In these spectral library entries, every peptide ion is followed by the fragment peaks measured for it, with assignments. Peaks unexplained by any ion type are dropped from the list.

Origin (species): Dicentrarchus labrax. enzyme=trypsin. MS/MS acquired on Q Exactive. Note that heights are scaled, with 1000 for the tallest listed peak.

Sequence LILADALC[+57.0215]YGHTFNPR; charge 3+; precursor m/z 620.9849
133.043,"67"(imm(C(cam))) 136.076,"148"(imm(Y)) 175.119,"161"(y_1) 199.180,"1000"(a_2) 227.175,"430"(b_2)
258.109,"160"(internal ADA) 272.172,"183"(y_2) 300.155,"265"(internal LAD) 371.192,"158"(internal LADA) 386.217,"70"(y_3)
533.283,"119"(y_4) 576.254,"79"(y_9++) 616.317,"124"(y_5-H2O) 632.798,"80"(y_10++) 634.331,"209"(y_5)
668.317,"62"(y_11++) 725.830,"76"(y_12++) 761.349,"96"(y_13++) 771.391,"189"(y_6) 817.892,"100"(y_14++)
828.412,"412"(y_7) 991.474,"385"(y_8) 1151.505,"441"(y_9) 1264.591,"115"(y_10)
Estimated probability: 99%

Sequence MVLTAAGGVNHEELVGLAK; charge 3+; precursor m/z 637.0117
145.097,"42"(internal TA-CO) 147.113,"168"(y_1) 171.113,"28"(internal GL) 173.092,"49"(internal TA) 185.165,"52"(internal VL-CO)
186.087,"29"(internal AGG) 187.144,"70"(internal LT-CO) 197.129,"91"(internal LT-H2O) 200.139,"32"(y_2-H2O) 201.123,"50"(y_2-NH3)
203.121,"1000"(a_2) 213.160,"28"(internal VL) 215.139,"90"(internal LT) 218.150,"214"(y_2) 231.116,"438"(b_2)
244.129,"27"(internal TAA) 268.166,"91"(internal LTA-H2O) 285.156,"28"(internal AGGV) 286.176,"29"(internal LTA) 331.234,"35"(y_3)
344.201,"56"(b_3) 388.255,"189"(y_4) 487.324,"60"(y_5) 498.279,"29"(y_9++) 600.408,"43"(y_6)
633.346,"35"(y_12++) 661.857,"98"(y_13++) 688.863,"28"(y_14-NH3++) 697.375,"125"(y_14++) 729.450,"47"(y_7)
732.894,"128"(y_15++) 783.418,"131"(y_16++) 839.959,"89"(y_17++) 858.492,"82"(y_8) 995.550,"86"(y_9)
1109.596,"108"(y_10) 1265.685,"26"(y_12) 1322.709,"64"(y_13) 1393.743,"25"(y_14) 1394.751,"33"(y_14 13C)
Estimated probability: 99%

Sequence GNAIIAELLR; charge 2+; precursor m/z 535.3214
84.045,"105"(imm(E-H2O)) 86.097,"917"(imm(L/I)) 102.055,"43"(imm(E)) 155.045,"98"(b_2-NH3) 157.134,"124"(internal AI-CO)
158.092,"36"(y_1-NH3) 172.072,"797"(b_2) 175.119,"280"(y_1) 185.129,"53"(internal AI) 199.181,"93"(internal II-CO)
215.114,"44"(a_3) 226.082,"68"(b_3-NH3) 227.175,"42"(internal II) 243.109,"882"(b_3) 271.176,"73"(y_2-NH3)
288.203,"57"(y_2) 298.212,"42"(internal AII) 314.171,"118"(internal IAE) 328.198,"108"(a_4) 339.167,"62"(b_4-NH3)
356.193,"131"(b_4) 384.260,"50"(y_3-NH3) 401.287,"159"(y_3) 530.331,"140"(y_4) 601.367,"625"(y_5)
714.451,"1000"(y_6) 827.534,"218"(y_7) 898.570,"86"(y_8)
Estimated probability: 99%

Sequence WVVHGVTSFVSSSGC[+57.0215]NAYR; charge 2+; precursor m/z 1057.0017
175.119,"117"(y_1) 195.088,"180"(internal HG) 209.139,"155"(internal VH-CO) 237.134,"232"(internal VH) 258.160,"343"(a_2)
286.155,"373"(b_2) 294.156,"219"(internal VHG) 522.282,"237"(b_4) 579.304,"361"(b_5) 650.376,"119"(a_6)
678.370,"268"(b_6) 779.423,"246"(b_7) 864.891,"379"(y_16++) 1001.412,"380"(y_9) 1100.479,"173"(y_10)
1247.544,"218"(y_11) 1334.580,"466"(y_12) 1435.626,"600"(y_13) 1534.701,"227"(y_14) 1591.714,"1000"(y_15)
Estimated probability: 99%

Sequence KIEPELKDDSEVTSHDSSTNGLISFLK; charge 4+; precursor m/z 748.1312
207.113,"103"(internal SF-CO) 215.139,"177"(internal IE-CO) 224.176,"116"(b_2-H2O) 225.098,"109"(internal SH) 225.160,"175"(b_2-NH3)
227.103,"494"(internal EP) 227.176,"121"(internal LI) 235.108,"125"(internal SF) 242.186,"395"(b_2) 243.134,"180"(internal IE)
253.093,"117"(internal HD) 260.197,"448"(y_2) 340.187,"397"(internal IEP) 353.218,"266"(b_3-H2O) 354.202,"265"(b_3-NH3)
371.229,"650"(b_3) 407.265,"337"(y_3) 468.285,"137"(b_4) 477.271,"108"(b_8++) 494.298,"1000"(y_4)
534.781,"134"(b_9++) 597.324,"295"(b_5) 607.382,"744"(y_5) 608.627,"120"(b_16+++) 682.412,"108"(a_6)
698.337,"117"(internal PELKDD) 709.865,"164"(y_13++) 710.412,"451"(b_6) 720.467,"138"(y_6) 757.353,"177"(b_21+++)
777.487,"528"(y_7) 803.910,"133"(y_15++) 873.765,"209"(y_24+++) 891.530,"450"(y_8) 910.776,"107"(b_25+++)
911.111,"232"(b_25+++ 13C) 992.578,"296"(y_9) 1076.506,"299"(y_20++) 1079.608,"291"(y_10) 1135.523,"181"(b_21++)
1136.024,"293"(b_21++ 13C) 1166.644,"579"(y_11) 1192.073,"136"(b_22++) 1281.671,"531"(y_12) 1418.728,"113"(y_13)
Estimated probability: 99%